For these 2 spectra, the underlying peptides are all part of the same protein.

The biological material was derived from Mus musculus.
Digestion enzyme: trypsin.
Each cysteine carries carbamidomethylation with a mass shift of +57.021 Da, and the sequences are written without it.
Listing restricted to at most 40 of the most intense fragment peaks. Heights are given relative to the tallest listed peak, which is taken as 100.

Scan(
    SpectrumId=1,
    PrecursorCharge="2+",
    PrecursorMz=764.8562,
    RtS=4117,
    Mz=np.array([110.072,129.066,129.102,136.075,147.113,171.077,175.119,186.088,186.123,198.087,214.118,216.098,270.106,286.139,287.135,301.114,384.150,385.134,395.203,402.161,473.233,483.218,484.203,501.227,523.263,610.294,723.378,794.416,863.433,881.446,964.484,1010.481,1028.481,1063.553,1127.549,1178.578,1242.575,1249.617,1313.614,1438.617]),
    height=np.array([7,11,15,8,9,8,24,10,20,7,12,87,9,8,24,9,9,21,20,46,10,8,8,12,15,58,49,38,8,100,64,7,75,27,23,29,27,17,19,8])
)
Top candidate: TNADVM[+15.9949]SALSQGYR, probability 99%
Annotated peaks: y8 = 881.45, b2 = 216.10, y9 = 1028.48, y9-CH4SO = 964.48, y5 = 610.29, y6 = 723.38, b4 = 402.16, y7 = 794.42, y11-CH4SO = 1178.58, y11 = 1242.58, y10-CH4SO = 1063.55, b3 = 287.14, y1 = 175.12, y10 = 1127.55, b4-NH3 = 385.13, y3 = 395.20, y12 = 1313.61, y12-CH4SO = 1249.62, y4 = 523.26, b5 = 501.23, internal NA = 186.09, a5 = 473.23, b4-H2O = 384.15, b3-NH3 = 270.11, internal NAD = 301.11, y8-H2O = 863.43, internal ADV = 286.14, Imm-Y = 136.08, b5-H2O = 483.22, b5-NH3 = 484.20, b2-H2O = 198.09

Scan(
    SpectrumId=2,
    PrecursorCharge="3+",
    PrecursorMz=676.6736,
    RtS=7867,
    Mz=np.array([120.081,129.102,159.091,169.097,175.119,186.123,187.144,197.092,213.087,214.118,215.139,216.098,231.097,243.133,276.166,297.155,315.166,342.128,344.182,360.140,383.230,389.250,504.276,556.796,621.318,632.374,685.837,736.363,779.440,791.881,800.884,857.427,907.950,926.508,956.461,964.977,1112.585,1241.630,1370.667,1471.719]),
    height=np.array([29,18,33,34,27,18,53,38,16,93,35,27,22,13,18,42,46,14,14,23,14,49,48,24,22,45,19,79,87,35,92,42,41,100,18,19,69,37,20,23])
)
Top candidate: VNTLETEEWFFKDITR, probability 99%
Annotated peaks: y7 = 926.51, b2 = 214.12, y12 2+ = 800.88, y6 = 779.44, y11 2+ = 736.36, y8 = 1112.59, internal TL-CO = 187.14, y3 = 389.25, y4 = 504.28, b3 = 315.17, y5 = 632.37, y13 2+ = 857.43, b3-H2O = 297.16, y14 2+ = 907.95, b2-NH3 = 197.09, y9 = 1241.63, internal TL = 215.14, y12-H2O 2+ = 791.88, Imm-W = 159.09, Imm-F = 120.08, internal NT = 216.10, y1 = 175.12, y8 2+ = 556.80, y11 = 1471.72, internal ETE = 360.14, y9 2+ = 621.32, internal ET = 231.10, y10 = 1370.67, y10 2+ = 685.84, y15 2+ = 964.98, y15-NH3 2+ = 956.46, y2 = 276.17, a2 = 186.12, internal ET-H2O = 213.09, internal ETE-H2O = 342.13, internal TLE = 344.18, internal LE = 243.13

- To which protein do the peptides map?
  Tyrosine-protein kinase Lyn (Lyn, P25911).

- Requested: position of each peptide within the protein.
  VNTLETEEWFFKDITR (121-136), TNADVMSALSQGYR (448-461).

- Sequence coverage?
  Together they cover 30 out of 512 residues (6%).